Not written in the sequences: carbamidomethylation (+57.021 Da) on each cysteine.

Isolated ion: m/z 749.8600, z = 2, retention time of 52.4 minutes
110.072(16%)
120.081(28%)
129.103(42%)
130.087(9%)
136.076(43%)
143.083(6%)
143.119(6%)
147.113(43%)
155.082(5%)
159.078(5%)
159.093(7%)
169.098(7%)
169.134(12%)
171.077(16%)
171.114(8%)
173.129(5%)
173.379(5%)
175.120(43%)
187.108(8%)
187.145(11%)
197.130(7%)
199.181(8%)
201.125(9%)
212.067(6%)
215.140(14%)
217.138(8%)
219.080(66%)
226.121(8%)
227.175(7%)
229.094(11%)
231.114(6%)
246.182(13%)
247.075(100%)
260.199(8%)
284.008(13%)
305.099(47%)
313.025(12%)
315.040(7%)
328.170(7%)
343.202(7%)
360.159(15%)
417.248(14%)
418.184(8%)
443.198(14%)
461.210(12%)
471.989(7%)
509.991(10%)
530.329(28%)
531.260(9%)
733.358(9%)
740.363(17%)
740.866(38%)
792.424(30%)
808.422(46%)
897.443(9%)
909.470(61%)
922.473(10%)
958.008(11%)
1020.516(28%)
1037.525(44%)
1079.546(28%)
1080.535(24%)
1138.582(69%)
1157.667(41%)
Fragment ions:
| m/z | ion |
|---|---|
| 175.120 | y1 +R |
| 417.248 | y3 +IE |
| 530.329 | y4 +L |
| 808.422 | y6 +YD |
| 909.470 | y7 +T |
| 1037.525 | y8 +Q |
| 1138.582 | y9 +T |
| 247.075 | b2 +DM |
| 360.159 | b3 +L |
| 461.210 | b4 +T |
| 1020.516 | y8-NH3 |
| 443.198 | b4-H2O |
| 219.080 | a2 |
| 740.363 | p-H2O^2 |
| 740.866 | p-NH3^2 |
| 187.145 | internal-LT-CO |
| 197.130 | internal-LT-H2O |
| 199.181 | internal-LI-CO |
| 215.140 | internal-LT |
| 227.175 | internal-LI |
| 136.076 | imm Y |
First choice: DMLTQTYDLIER via the M+1 peak
Certainty: probable, 90%
Other contenders: none found
Mods: none; Chemical formula: C64H104N16O23S; Matched intensity: 54%; Organism: Homo sapiens; Precursor neutral mass: 1497.705 Da (M+1 peak); Order taken from the database: D1-M2, Y7-D8, I10-E11

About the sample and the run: Sample origin: Homo sapiens. Peptides were generated by digestion with trypsin. Ion dissociation was performed by HCD.